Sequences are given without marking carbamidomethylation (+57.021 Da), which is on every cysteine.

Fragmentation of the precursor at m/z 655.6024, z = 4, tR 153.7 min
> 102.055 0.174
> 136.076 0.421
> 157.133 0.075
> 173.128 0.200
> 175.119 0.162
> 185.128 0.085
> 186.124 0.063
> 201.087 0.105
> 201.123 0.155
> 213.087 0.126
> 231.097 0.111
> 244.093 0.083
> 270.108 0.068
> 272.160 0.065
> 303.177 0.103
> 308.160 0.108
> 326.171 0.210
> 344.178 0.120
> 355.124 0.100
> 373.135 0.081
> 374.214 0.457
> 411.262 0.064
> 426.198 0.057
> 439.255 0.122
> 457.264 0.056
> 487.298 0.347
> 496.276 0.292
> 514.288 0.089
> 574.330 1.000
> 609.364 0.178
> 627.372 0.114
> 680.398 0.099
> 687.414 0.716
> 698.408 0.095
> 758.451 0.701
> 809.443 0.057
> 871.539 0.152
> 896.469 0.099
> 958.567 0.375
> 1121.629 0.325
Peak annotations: 175.119 y1 +R; 303.177 y2 +Q; 374.214 y3 +A; 487.298 y4 +L; 574.330 y5 +S; 687.414 y6 +L; 758.451 y7 +A; 871.539 y8 +I; 958.567 y9 +S; 1121.629 y10 +Y; 231.097 b2 +ET; 344.178 b3 +I; 457.264 b4 +L; 514.288 b5 +G; 627.372 b6 +L; 698.408 b7 +A; 213.087 b2-H2O; 326.171 b3-H2O; 439.255 b4-H2O; 496.276 b5-H2O; 609.364 b6-H2O; 680.398 b7-H2O; 809.443 b8-H2O; 896.469 b9-H2O; 102.055 a1; 157.133 internal-LA-CO; 173.128 internal-SL-CO; 185.128 internal-LA; 201.087 internal-AE; 201.123 internal-SL; 244.093 internal-EN; 272.160 internal-SIA; 355.124 internal-EEN-H2O; 373.135 internal-EEN; 136.076 imm(Y)
Assignment: ETILGLAESLEENVYSIALSLAQR, high
Modifications: none
Bond coverage: 16 of 23
Protein match: Neuroblastoma amplified sequence (Nbas, E9Q411)
Location: 1654-1677
Residues whose order the peaks leave open: E1-T2, E8-V14

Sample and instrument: The sample derives from Mus musculus. Label-free quantitative proteomics of integral membrane fractions from brain and other organs of adult wild-type mice, used to compare the abundance of calcium transport systems (PMCA, NCX, SERCA) across tissues. There is one run per tissue. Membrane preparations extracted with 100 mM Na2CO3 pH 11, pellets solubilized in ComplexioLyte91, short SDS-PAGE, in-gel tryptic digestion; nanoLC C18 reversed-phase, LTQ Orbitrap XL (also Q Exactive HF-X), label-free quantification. The sample: genotype: wild type; material: intestine; extract: integral membrane fraction (carbonate-extracted); time: adult. The protein sample was treated with trypsin for digestion.